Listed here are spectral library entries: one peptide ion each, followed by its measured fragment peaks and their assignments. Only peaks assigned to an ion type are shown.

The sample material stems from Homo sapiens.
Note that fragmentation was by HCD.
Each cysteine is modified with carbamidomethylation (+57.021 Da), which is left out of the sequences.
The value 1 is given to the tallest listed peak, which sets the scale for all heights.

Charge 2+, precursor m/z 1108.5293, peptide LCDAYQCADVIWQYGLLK
  274.122 <0.150> (b2)
  276.064 <0.291> (int(CD))
  315.144 <0.096> (int(WQ))
  334.177 <0.092> (int(YGL))
  347.102 <0.556> (int(CDA))
  389.149 <0.836> (b3)
  430.303 <0.429> (y4)
  432.190 <0.102> (a4)
  460.186 <0.527> (b4)
  510.166 <0.149> (int(CDAY))
  593.365 <0.748> (y5)
  721.423 <0.274> (y6)
  907.505 <0.963> (y7)
  1020.583 <0.443> (y8)
  1097.410 <0.114> (b9)
  1234.689 <0.423> (y10)
  1305.717 <0.524> (y11)
  1465.755 <1.000> (y12)
  1576.781 <0.388> (y13-NH3)
  1593.808 <0.525> (y13)
  1756.883 <0.346> (y14)
Est. probability: 99%

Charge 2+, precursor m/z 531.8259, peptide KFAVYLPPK
  120.082 <0.166> (imm F)
  129.103 <0.515> (y1-H2O)
  130.087 <0.029> (y1-NH3)
  136.077 <0.102> (imm Y)
  147.114 <0.074> (y1)
  171.113 <0.011> (int(AV))
  191.119 <0.105> (int(FA-CO))
  195.115 <0.014> (int(PP))
  211.146 <0.015> (int(LP))
  219.114 <0.151> (int(FA))
  226.156 <0.058> (y2-H2O)
  235.146 <0.030> (int(VY-CO))
  244.167 <0.356> (y2)
  248.178 <0.017> (a2)
  259.145 <0.016> (b2-NH3)
  263.141 <0.032> (int(VY))
  276.172 <0.027> (b2)
  318.183 <0.082> (int(FAV))
  323.209 <0.126> (y3-H2O)
  330.181 <0.020> (b3-NH3)
  334.178 <0.080> (int(AVY))
  341.221 <1.000> (y3)
  446.277 <0.025> (b4)
  447.265 <0.022> (int(AVYL))
  454.306 <0.052> (y4)
  481.247 <0.021> (int(FAVY))
  523.313 <0.029> (p-NH3++)
  609.344 <0.082> (b5)
  617.374 <0.023> (y5)
  694.432 <0.066> (a6)
  704.418 <0.020> (b6-H2O)
  705.405 <0.026> (b6-NH3)
  716.443 <0.065> (y6)
  722.430 <0.220> (b6)
  787.476 <0.261> (y7)
  934.550 <0.170> (y8)
Est. probability: 99%

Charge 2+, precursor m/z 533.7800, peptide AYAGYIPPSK
  129.102 <0.011> (y1-H2O)
  136.076 <0.437> (imm Y)
  207.113 <0.655> (a2)
  234.145 <0.030> (y2)
  235.108 <0.321> (b2)
  282.145 <0.024> (int(PPS))
  292.130 <0.098> (int(YAG))
  306.146 <0.036> (b3)
  314.172 <0.011> (y3-NH3)
  331.199 <0.093> (y3)
  363.167 <0.030> (b4)
  410.240 <0.063> (y4-H2O)
  428.251 <1.000> (y4)
  498.239 <0.030> (a5)
  526.230 <0.027> (b5)
  541.336 <0.095> (y5)
  704.399 <0.011> (y6)
  761.420 <0.209> (y7)
  832.458 <0.301> (y8)
Est. probability: 90%

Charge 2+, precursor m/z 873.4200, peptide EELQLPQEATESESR
  175.119 <0.013> (y1)
  214.156 <0.023> (int(LQ-CO))
  215.140 <0.017> (int(EL-CO))
  225.125 <0.095> (int(EL-H2O))
  226.120 <0.044> (int(PQ))
  231.099 <0.065> (a2)
  241.083 <0.135> (b2-H2O)
  242.151 <0.317> (int(LQ))
  243.135 <0.058> (int(EL))
  259.094 <0.190> (b2)
  262.152 <0.107> (y2)
  353.183 <0.103> (int(ELQ-H2O))
  354.168 <0.232> (b3-H2O)
  355.165 <0.086> (int(PQE))
  355.236 <0.019> (int(LQL))
  371.195 <0.118> (int(ELQ))
  372.177 <0.103> (b3)
  426.197 <0.012> (int(PQEA))
  478.227 <0.119> (y4)
  482.228 <0.117> (b4-H2O)
  483.214 <0.021> (b4-NH3)
  500.239 <0.061> (b4)
  558.754 <0.016> (y10-NH3++)
  567.261 <0.070> (y10++)
  595.311 <0.066> (b5-H2O)
  607.273 <0.018> (y5)
  613.326 <0.026> (b5)
  708.321 <0.073> (y6)
  779.353 <0.126> (y7)
  908.398 <0.103> (y8)
  1036.455 <0.044> (y9)
  1115.507 <0.050> (y10-H2O)
  1133.513 <1.000> (y10)
  1229.577 <0.014> (y11-NH3)
  1246.592 <0.154> (y11)
Est. probability: 99%

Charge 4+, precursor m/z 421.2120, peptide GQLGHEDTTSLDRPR
  169.061 <0.300> (b2-NH3)
  186.087 <0.460> (b2)
  214.640 <0.378> (y3++)
  372.211 <0.234> (y6++)
  437.216 <0.090> (int(LGHE))
  442.885 <1.000> (y11+++)
  461.893 <0.963> (y12+++)
  473.258 <0.540> (y8++)
  499.588 <0.866> (y13+++)
  525.290 <0.100> (y4-H2O)
  530.772 <0.404> (y9++)
  586.284 <0.186> (y10-H2O++)
  595.296 <0.943> (y10++)
  692.336 <0.095> (y12++)
Est. probability: 99%